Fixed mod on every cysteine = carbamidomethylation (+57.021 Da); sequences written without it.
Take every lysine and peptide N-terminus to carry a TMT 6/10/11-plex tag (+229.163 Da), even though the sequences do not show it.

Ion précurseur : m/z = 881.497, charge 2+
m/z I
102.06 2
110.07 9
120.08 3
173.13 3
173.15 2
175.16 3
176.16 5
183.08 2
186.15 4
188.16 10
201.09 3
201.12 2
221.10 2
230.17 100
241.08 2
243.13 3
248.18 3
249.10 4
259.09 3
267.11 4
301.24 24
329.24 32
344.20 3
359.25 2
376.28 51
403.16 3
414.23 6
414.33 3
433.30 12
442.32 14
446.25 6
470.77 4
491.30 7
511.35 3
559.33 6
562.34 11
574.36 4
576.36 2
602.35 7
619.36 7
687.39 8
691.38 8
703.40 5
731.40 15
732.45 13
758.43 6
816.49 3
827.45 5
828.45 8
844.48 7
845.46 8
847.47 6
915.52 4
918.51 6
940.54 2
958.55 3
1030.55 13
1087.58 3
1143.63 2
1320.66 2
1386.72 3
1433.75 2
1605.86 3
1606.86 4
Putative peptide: VLCELADLQDK (prob. 99%)
PTMs: only the fixed ones; Molecular formula: C71[13C]8H134N16[15N]2O24S; Matched intensity: 66%; Bond coverage: 10 of 10; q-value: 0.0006; Species: Mus musculus; Neutral mass: 1760.979 Da
Ions assigned: E immonium (102.06), cleaved tag (230.17), internal-EL (243.13), a1 (301.24), b1 (329.24), y1-NH3 (359.25), y1 (376.28), internal-LCE (403.16), a2 (414.33), b2 (442.32), y2 (491.30), a3 (574.36), b3 (602.35), y3 (619.36), a4 (703.40), b4 (731.40), y4 (732.45), a5 (816.49), b5 (844.48), y5 (847.47), b6 (915.52), y6 (918.51), b7 (1030.55), b8 (1143.63), y9 (1320.66), b10 (1386.72), y10 (1433.75)

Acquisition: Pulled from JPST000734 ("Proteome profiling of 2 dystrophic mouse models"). This sample is of Mus musculus origin. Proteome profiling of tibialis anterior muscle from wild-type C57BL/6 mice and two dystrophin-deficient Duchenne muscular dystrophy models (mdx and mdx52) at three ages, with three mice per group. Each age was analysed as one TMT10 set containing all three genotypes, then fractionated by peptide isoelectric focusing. Sample conditions: strain: C57BL/6 background; material: tibialis anterior muscle; health: mixed: healthy and Duchenne muscular dystrophy models; multiplexed genotypes: wild type, mdx, mdx52 (3 mice each); fraction: IEF fraction 23. The proteins had been digested by trypsin. Mass spectrometer Q Exactive, fragmentation HCD.